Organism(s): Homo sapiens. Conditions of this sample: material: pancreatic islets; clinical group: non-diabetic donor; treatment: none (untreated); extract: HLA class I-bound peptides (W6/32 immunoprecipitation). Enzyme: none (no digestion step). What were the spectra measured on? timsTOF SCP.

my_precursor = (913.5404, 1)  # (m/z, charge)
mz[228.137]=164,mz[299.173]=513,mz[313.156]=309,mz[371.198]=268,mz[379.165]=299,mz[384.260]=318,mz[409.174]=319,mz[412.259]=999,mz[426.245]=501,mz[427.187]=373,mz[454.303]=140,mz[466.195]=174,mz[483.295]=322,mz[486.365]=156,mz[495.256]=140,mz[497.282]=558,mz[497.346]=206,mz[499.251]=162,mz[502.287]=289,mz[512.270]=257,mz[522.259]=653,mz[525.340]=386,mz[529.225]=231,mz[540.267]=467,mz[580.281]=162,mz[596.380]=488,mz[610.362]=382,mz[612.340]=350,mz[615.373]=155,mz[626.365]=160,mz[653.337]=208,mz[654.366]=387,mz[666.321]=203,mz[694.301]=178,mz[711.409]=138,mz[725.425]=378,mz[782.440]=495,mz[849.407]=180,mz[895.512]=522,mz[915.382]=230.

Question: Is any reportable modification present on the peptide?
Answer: No modification to report.

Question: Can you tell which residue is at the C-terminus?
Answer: Leucine or isoleucine, L/I.

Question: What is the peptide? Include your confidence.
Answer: VQALIAEGI (very strong, 98%)

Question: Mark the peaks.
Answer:
228.137: b2
299.173: b3
371.198: y4-H2O
384.260: a4
412.259: b4
497.346: a5
502.287: y5
525.340: b5
596.380: b6
615.373: y6
725.425: b7
782.440: b8
895.512: prec-H2O

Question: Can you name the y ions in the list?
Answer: y5 and y6.

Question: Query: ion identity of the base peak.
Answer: The ion at m/z 412.259 is b4, corresponding to the first 4 residues (VQAL), charge 1+.